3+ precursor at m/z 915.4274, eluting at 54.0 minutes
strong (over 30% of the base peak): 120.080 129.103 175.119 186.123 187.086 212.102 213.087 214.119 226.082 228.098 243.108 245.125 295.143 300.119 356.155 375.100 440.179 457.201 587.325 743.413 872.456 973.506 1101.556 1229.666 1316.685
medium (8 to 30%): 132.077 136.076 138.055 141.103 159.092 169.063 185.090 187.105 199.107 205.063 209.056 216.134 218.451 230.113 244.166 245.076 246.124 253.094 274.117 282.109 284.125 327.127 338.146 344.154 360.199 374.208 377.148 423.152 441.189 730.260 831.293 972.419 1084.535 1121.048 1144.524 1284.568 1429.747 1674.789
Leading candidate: (+42.01)-ANQTPDSWEDELSKQTEGVNLNAR
Conf.: very high, 99%
Alternatives: none
Modified residues: acetylation on the N-terminus
Formula: C114H178N34O45
Calculated mass: 2743.2685 Da
Share of listed intensity explained: 42%
Bonds covered: 12 of 23
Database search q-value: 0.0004
Precursor neutral mass: 2743.260 Da
Order not fixed by the main ion series: A1-N2, P5-L12, G18-V19, N20-L21, N22-A23
Fragment assignments: 175.119 [y1 +R], 360.199 [y3 +NA], 587.325 [y5 +NL], 743.413 [y7 +GV], 872.456 [y8 +E], 973.506 [y9 +T], 1101.556 [y10 +Q], 1229.666 [y11 +K], 1316.685 [y12 +S], 1144.524 [y20(2+)], 228.098 [b2 +(+42.01)-AN], 356.155 [b3 +Q], 457.201 [b4 +T], 1084.535 [y10-NH3], 338.146 [b3-H2O], 440.179 [b4-NH3], 282.109 [PDS-H2O internal], 300.119 [PDS internal], 344.154 [NQT internal], 159.092 [imm W]

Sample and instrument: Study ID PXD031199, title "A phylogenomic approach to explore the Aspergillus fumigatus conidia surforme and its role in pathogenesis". Trypsin shaving of the conidial surface of four Aspergillus species (A. fumigatus, A. fischeri, A. oerlinghausenensis, A. lentulus) in resting and swollen (4 h germinated) conidia. The aim is to find surface proteins unique to A. fumigatus. Three biological replicates per species. Experimental condition: material: conidial surface peptides (trypsin shaving); medium: potato dextrose agar. Cleavage enzyme: trypsin. MS/MS acquired on Q Exactive HF.